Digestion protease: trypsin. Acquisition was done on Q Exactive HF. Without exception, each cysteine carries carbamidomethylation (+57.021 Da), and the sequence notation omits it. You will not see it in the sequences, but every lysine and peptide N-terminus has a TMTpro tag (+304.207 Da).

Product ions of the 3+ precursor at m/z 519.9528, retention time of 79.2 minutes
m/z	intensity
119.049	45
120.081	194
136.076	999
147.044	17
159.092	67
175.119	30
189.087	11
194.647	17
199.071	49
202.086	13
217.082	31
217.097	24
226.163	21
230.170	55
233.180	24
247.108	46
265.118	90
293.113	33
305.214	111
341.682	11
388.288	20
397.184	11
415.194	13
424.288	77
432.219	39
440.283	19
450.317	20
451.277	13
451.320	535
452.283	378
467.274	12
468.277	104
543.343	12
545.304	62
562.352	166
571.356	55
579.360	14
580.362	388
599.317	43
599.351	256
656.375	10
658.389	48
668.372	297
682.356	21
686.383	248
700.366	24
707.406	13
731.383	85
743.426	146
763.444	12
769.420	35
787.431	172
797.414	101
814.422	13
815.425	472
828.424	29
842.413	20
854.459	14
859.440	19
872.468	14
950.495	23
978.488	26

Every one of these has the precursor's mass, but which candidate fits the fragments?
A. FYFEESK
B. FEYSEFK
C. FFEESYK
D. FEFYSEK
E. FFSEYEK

E fits best.

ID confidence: 99%
Marked peaks: {"120.081": "immonium F", "136.076": "immonium Y", "189.087": "internal SE-CO", "199.071": "internal SE-H2O", "217.082": "internal SE", "226.163": "y1++", "265.118": "internal EY-CO", "293.113": "internal EY", "305.214": "tag ion", "424.288": "a1+", "451.320": "y1+", "452.283": "b1+", "562.352": "y2-H2O+", "571.356": "a2+", "580.362": "y2+", "599.351": "b2+", "658.389": "a3+", "668.372": "b3-H2O+", "686.383": "b3+", "743.426": "y3+", "787.431": "a4+", "797.414": "b4-H2O+", "815.425": "b4+", "854.459": "y4-H2O+", "872.468": "y4+", "950.495": "a5+", "978.488": "b5+"}